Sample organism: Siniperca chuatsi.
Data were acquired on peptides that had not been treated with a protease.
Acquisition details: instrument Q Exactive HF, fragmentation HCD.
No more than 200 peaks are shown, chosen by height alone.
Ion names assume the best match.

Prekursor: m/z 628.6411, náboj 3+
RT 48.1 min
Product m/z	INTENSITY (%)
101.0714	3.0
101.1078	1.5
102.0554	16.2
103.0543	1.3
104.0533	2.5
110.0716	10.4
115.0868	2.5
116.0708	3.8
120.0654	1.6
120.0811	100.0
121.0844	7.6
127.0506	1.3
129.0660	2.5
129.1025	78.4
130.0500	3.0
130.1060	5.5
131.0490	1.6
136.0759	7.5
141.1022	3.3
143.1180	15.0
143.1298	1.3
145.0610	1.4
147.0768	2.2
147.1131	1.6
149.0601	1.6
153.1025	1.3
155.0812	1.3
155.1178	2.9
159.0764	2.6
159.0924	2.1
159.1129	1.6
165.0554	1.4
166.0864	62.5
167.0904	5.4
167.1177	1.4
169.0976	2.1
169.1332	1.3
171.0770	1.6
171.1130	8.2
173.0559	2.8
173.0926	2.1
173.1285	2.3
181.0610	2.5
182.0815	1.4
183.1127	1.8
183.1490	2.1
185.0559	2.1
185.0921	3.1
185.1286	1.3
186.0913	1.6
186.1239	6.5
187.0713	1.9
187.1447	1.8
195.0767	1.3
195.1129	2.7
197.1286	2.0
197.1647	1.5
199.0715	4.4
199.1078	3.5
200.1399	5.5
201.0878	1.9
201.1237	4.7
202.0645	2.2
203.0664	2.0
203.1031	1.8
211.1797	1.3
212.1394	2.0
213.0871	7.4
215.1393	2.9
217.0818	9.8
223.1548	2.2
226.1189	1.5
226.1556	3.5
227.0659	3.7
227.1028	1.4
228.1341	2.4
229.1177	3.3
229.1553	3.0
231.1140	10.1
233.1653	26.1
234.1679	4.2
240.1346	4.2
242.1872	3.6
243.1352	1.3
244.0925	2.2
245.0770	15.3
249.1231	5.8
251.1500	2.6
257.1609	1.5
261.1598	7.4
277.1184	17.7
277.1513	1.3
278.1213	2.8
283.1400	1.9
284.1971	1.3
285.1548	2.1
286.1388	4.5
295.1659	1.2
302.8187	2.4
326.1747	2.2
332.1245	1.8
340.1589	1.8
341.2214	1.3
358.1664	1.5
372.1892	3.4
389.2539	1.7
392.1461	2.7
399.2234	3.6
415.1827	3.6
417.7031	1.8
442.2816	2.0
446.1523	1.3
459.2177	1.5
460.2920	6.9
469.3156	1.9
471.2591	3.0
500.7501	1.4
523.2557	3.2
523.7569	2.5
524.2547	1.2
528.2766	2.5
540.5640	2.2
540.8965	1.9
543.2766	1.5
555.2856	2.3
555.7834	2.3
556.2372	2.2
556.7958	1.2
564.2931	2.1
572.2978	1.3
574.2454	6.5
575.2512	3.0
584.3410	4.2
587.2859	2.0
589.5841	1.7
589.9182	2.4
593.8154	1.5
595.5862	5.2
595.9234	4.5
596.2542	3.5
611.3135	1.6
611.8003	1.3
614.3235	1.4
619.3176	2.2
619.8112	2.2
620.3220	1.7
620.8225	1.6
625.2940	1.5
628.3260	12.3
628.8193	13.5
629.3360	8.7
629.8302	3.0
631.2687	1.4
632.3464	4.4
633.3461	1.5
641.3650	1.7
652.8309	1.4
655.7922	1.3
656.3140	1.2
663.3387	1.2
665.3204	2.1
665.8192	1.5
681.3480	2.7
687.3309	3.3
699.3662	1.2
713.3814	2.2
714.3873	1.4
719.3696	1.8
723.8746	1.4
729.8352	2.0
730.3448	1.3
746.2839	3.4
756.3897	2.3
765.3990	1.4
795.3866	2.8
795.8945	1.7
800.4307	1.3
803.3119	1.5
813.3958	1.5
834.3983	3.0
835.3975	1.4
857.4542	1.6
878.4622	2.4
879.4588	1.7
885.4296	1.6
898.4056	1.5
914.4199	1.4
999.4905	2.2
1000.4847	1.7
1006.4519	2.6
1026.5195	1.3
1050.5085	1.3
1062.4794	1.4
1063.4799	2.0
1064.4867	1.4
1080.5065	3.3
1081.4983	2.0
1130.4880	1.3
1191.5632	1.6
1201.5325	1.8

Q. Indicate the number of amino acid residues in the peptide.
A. A total of 18 residues.

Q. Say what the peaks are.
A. 166.0864 = y1+ +F, 878.4622 = y8+, 1050.5085 = y10+ +GD, 261.1598 = b2+ +FL, 389.2539 = b3+ +K, 460.2920 = b4+ +A, 632.3464 = b6+ +GD, 719.3696 = b7+ +S, 834.3983 = b8+ +D, 417.7031 = b8++, 1006.4519 = b10+ +GD, 1063.4799 = b11+ +G, 1191.5632 = b12+ +K, 652.8309 = b13++ +I, 681.3480 = b14++ +G, 795.3866 = b16++ +ID, 277.1184 = y2-H2O+, 392.1461 = y3-H2O+, 186.1239 = b3-H2O++, 442.2816 = b4-H2O+, 614.3235 = b6-H2O+, 587.2859 = b12-H2O++, 233.1653 = a2+, 244.0925 = AGD internal, 257.1609 = KAG internal, 284.1971 = IGI internal, 286.1388 = GID internal, 372.1892 = KAGD internal, 399.2234 = IGID internal, 415.1827 = GIDE internal, 101.1078 = immonium K, 102.0554 = immonium E, 120.0811 = immonium F, 121.0844 = immonium F isotope, 167.0904 = y1+ isotope, 234.1679 = a2+ isotope, 278.1213 = y2-H2O+ isotope, 633.3461 = b6+ isotope, 795.8945 = b16++ isotope, 835.3975 = b8+ isotope, 879.4588 = y8+ isotope, 1064.4867 = b11+ isotope

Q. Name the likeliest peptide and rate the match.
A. FLKAGDSDGDGKIGIDEF (99%)

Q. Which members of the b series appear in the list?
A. b2, b3, b4, b6, b7, b8, b10, b11, b12, b13, b14 and b16.